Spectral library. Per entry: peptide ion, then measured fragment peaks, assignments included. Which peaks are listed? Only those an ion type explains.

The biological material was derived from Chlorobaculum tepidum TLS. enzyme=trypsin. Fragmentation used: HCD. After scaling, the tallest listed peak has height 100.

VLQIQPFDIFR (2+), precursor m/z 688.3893
185.165	21	a2
213.160	20	b2
214.155	11	int. LQ-CO
226.119	7	int. QP
242.149	24	int. LQ
322.188	11	y2
341.218	39	b3
360.155	8	int. PFD
435.271	22	y3
452.737	8	y7-H2O++
794.419	100	y6
904.472	15	y7-H2O
905.452	16	y7-NH3
922.477	37	y7
1035.560	45	y8
1163.622	24	y9
Match confidence: 99%

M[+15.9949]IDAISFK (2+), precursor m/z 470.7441
197.128	9	b2-CH4SO
233.132	100	a2
294.181	34	y2
376.154	9	b3
381.213	57	y3
387.188	10	int. DAIS
438.744	23	precursor-CH4SO++
494.295	12	y4
565.335	23	y5
680.360	76	y6
Match confidence: 99%

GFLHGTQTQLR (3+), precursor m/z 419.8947
205.097	24	b2
271.176	28	y2-NH3
288.203	78	y2
308.171	11	int. LHG
314.182	10	y5-H2O++
398.251	8	y3-H2O
399.235	42	y3-NH3
416.261	72	y3
424.193	9	int. HGTQ
427.247	17	a4
455.240	18	b4
461.746	13	y8-H2O++
462.239	18	y8-NH3++
470.751	29	y8++
499.297	7	y4-H2O
500.284	10	y4-NH3
512.260	19	b5
517.309	100	y4
585.313	8	a6
595.299	14	b6-H2O
613.311	19	b6
628.341	47	y5-NH3
645.367	9	y5
741.366	10	b7
746.418	9	y6
785.426	29	y7-H2O
786.411	42	y7-NH3
803.437	53	y7
Match confidence: 99%